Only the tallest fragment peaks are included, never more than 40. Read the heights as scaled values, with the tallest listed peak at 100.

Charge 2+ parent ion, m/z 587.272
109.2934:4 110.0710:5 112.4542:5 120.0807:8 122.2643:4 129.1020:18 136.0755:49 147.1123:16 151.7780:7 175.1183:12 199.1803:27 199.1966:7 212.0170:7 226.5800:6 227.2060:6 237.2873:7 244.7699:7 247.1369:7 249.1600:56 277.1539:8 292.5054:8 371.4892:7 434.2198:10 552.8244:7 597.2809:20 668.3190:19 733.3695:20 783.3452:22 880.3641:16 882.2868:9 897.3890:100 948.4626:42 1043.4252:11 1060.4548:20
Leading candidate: LYNDAYC(+57.02)VR
How sure: firm
Mods: carbamidomethylation on C7
Formula: C51H76N14O16S
Calculated monoisotopic mass: 1172.5284 Da
Backbone bonds with an ion: 7 of 8
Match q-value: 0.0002
Neutral mass: 1172.529 Da
Identified fragments: 136.0755: Imm-Y | 175.1183: y1 | 249.1600: a2 | 277.1539: b2 | 434.2198: y3 | 597.2809: y4 | 668.3190: y5 | 783.3452: y6 | 880.3641: y7-17 | 897.3890: y7 | 1043.4252: y8-17 | 1060.4548: y8

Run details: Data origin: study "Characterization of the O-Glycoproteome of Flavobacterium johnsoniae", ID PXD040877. This one is from Flavobacterium johnsoniae UW101. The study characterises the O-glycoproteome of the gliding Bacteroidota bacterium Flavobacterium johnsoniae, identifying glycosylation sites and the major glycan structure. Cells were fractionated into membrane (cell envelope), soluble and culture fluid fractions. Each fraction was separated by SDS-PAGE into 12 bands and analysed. Recorded for this sample: strain: UW101; extract: SDS-PAGE gel bands, trypsin digest. Proteolysis was carried out with trypsin. Instrument | Orbitrap Fusion Lumos.